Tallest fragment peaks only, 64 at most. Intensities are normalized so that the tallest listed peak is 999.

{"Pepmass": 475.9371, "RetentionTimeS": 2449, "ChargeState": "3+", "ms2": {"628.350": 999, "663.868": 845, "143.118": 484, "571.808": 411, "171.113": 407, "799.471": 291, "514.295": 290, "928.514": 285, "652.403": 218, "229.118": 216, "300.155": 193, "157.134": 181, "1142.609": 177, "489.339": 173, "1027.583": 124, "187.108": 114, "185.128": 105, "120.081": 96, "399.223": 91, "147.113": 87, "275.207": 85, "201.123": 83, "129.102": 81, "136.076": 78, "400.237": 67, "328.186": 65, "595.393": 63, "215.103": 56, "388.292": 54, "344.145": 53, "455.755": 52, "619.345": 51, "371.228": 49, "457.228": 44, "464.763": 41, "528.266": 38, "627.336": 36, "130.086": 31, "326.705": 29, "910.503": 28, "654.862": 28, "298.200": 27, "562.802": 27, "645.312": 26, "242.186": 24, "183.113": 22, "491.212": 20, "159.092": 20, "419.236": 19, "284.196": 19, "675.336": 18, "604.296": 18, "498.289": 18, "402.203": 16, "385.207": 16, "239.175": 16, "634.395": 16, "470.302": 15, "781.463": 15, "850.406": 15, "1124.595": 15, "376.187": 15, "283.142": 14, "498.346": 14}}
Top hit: VALDVEFYTLKK 0.99
Calculated monoisotopic mass: 1424.7915 Da
Cleavages seen: 11 of 11
Order not shown by the fragments: none
Peak assignments: 120.081 is immonium F | 129.102 is y1-H2O | 130.086 is y1-NH3 | 136.076 is immonium Y | 143.118 is a2 | 147.113 is y1 | 157.134 is int. AL-CO | 171.113 is b2 | 185.128 is int. AL | 187.108 is int. DV-CO | 201.123 is int. LD-CO | 215.103 is int. DV | 229.118 is int. LD | 242.186 is int. LK | 275.207 is y2 | 284.196 is b3 | 300.155 is int. ALD | 326.705 is y5++ | 328.186 is int. LDV | 344.145 is int. DVE | 371.228 is a4 | 376.187 is int. VEF | 388.292 is y3 | 399.223 is b4 | 400.237 is y6++ | 419.236 is y10+++ | 455.755 is y7-H2O++ | 457.228 is int. LDVE | 464.763 is y7++ | 489.339 is y4 | 491.212 is int. DVEF | 498.289 is b5 | 514.295 is y8++ | 562.802 is y9-H2O++ | 571.808 is y9++ | 619.345 is y10-H2O++ | 627.336 is b6 | 628.350 is y10++ | 634.395 is y5-H2O | 652.403 is y5 | 654.862 is y11-H2O++ | 663.868 is y11++ | 781.463 is y6-H2O | 799.471 is y6 | 910.503 is y7-H2O | 928.514 is y7 | 1027.583 is y8 | 1124.595 is y9-H2O | 1142.609 is y9

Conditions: Experimental condition: run type: standard. MS/MS fragmentation: HCD. The peptides are synthetic standards.